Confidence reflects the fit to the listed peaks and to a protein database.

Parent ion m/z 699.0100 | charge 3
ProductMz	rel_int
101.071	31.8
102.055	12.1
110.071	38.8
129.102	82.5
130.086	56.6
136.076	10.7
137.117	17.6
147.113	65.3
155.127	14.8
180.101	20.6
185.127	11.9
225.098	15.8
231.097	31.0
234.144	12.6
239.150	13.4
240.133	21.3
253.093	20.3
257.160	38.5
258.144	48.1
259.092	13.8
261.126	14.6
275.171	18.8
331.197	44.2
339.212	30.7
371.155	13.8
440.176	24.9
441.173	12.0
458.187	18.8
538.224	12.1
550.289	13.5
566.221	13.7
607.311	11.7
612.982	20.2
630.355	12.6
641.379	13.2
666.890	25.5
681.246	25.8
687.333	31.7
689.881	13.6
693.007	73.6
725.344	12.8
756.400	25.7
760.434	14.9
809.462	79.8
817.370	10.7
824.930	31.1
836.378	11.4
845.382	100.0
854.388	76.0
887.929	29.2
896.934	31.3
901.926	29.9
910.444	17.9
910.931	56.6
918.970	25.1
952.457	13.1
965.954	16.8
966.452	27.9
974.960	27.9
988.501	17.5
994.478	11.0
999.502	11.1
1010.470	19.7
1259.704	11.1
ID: EESTHDHTIERPAFGIQK
Confidence: 0.90
Modified residues: none
Theoretical neutral mass: 2094.0130 Da
Matched intensity: 63%
Observed mass: 2094.008 Da
Fragment annotation: imm(Q) 101.07, a1 102.06, imm(H) 110.07, y1-H2O 129.10, y1-NH3 130.09, y1 147.11, int(HD-CO) 225.10, a2 231.10, int(HD) 253.09, y2-H2O 257.16, y2-NH3 258.14, b2 259.09, y2 275.17, int(STHD) 441.17, b5-H2O 566.22, y16 3+ 612.98, y11 2+ 630.36, b6-H2O 681.25, y12-H2O 2+ 689.88, precursor-H2O 3+ 693.01, y13 2+ 756.40, y7 760.43, b14-NH3 2+ 817.37, y14 2+ 824.93, b15-H2O 2+ 845.38, b15 2+ 854.39, b16-H2O 2+ 901.93, b16 2+ 910.93, y16 2+ 918.97, b17-H2O 2+ 965.95, b17-NH3 2+ 966.45, b17 2+ 974.96, y11 1259.70

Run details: Sample species: Homo sapiens. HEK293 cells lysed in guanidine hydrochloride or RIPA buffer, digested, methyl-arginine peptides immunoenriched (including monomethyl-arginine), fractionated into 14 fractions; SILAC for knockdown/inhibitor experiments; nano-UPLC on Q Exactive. Sample details: strain: HEK293; material: cells; extract: total proteome; method: SILAC labelling; fraction: 13. The protease used was trypsin. Fragmentation was done with HCD.